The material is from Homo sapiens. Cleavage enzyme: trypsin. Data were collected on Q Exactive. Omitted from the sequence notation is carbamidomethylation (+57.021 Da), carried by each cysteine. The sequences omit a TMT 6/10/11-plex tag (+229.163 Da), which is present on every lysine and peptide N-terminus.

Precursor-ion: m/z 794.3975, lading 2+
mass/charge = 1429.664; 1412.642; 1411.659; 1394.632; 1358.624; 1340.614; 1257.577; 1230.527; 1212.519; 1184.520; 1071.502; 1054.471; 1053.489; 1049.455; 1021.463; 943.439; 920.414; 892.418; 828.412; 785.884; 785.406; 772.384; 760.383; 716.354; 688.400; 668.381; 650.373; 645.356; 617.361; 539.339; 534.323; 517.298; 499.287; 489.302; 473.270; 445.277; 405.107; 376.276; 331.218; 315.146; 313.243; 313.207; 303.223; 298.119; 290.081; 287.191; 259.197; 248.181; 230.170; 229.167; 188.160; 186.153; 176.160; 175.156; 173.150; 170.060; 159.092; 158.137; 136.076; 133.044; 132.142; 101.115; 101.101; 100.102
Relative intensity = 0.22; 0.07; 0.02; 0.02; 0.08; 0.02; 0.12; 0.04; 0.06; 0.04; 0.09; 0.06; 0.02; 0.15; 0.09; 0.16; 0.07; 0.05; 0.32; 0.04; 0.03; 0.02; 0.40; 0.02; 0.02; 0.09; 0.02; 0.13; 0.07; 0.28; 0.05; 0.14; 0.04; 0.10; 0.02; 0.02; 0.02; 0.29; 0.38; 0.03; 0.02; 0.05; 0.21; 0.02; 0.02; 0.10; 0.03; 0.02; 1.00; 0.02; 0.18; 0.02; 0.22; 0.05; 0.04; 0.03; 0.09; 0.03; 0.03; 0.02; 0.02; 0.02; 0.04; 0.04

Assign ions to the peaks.
133.044 [imm C(cam)], 136.076 [imm Y], 159.092 [imm W], 230.170 [whole tag], 290.081 [CE internal], 303.223 [a1], 315.146 [WQ internal], 331.218 [b1], 376.276 [y1], 405.107 [DCE internal], 489.302 [a2], 499.287 [b2-H2O], 517.298 [b2], 539.339 [y2], 617.361 [a3], 645.356 [b3], 650.373 [y3-H2O], 668.381 [y3], 760.383 [b4], 785.884 [prec-NH3++], 828.412 [y4], 892.418 [a5], 920.414 [b5], 943.439 [y5], 1021.463 [a6], 1049.455 [b6], 1053.489 [y6-H2O], 1054.471 [y6-NH3], 1071.502 [y6], 1184.520 [a7], 1212.519 [b7], 1257.577 [y7]

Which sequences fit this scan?
TWQDCEYK, near certain, 99%

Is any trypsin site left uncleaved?
No missed cleavages.

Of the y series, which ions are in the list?
y1, y2, y3, y4, y5, y6 and y7.

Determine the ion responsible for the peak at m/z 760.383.
Peak m/z 760.383 -> b4: the first 4 residues (TWQD), charge 1+.

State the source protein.
Kininogen-1 (KNG1, P01042), residues 90 to 97.